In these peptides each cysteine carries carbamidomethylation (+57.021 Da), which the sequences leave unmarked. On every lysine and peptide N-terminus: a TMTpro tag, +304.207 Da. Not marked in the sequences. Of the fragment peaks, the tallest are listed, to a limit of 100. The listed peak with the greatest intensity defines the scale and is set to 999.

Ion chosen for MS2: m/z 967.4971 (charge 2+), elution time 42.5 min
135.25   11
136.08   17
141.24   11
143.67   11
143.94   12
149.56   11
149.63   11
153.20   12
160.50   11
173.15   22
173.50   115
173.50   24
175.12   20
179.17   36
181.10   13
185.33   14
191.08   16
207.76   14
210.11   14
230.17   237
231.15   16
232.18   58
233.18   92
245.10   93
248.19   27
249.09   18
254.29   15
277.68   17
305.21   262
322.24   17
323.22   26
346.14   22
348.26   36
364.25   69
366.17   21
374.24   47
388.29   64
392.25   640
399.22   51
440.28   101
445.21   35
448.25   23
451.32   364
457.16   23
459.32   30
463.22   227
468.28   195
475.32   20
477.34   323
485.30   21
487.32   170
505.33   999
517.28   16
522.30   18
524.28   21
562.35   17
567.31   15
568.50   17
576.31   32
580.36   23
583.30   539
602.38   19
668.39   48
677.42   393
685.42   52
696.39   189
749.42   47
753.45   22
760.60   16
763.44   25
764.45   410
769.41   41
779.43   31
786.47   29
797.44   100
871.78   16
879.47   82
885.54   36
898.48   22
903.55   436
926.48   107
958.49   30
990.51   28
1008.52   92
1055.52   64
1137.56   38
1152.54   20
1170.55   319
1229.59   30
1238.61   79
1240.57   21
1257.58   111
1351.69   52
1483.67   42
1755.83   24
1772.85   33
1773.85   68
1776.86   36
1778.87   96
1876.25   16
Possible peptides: {"YDITEEDSPEK": "near certain, 99%"}
Explained intensity: 43% | Bonds covered: 10 of 10 | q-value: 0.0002 | Protein: Phosphorylated adapter RNA export protein (Phax, Q63068) | Location: 210-220 | Organism: Rattus norvegicus | Precursor neutral mass: 1932.980 Da | Residues the ladder does not order: none
Matched peaks: immonium Y at 136.08, tag ion at 305.21, a1+ at 440.28, y1+ at 451.32, b1+ at 468.28, y2-H2O+ at 562.35, y2+ at 580.36, b2+ at 583.30, a3+ at 668.39, y3+ at 677.42, b3+ at 696.39, y4+ at 764.45, b4-H2O+ at 779.43, b4+ at 797.44, y5+ at 879.47, a5+ at 898.48, b5+ at 926.48, parent-H2O++ at 958.49, y6-H2O+ at 990.51, y6+ at 1008.52, b6+ at 1055.52, y7+ at 1137.56, b7-H2O+ at 1152.54, b7+ at 1170.55, a8+ at 1229.59, y8+ at 1238.61, b8+ at 1257.58, y9+ at 1351.69, b10+ at 1483.67

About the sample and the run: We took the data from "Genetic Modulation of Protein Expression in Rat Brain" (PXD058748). Material from Rattus norvegicus was analysed. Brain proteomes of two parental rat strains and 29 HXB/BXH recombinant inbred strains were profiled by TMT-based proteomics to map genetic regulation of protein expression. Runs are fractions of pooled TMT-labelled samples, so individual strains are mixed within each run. Sample details: material: whole brain. Protease: trypsin. Instrument used: Orbitrap Fusion. Fragmentation used: HCD.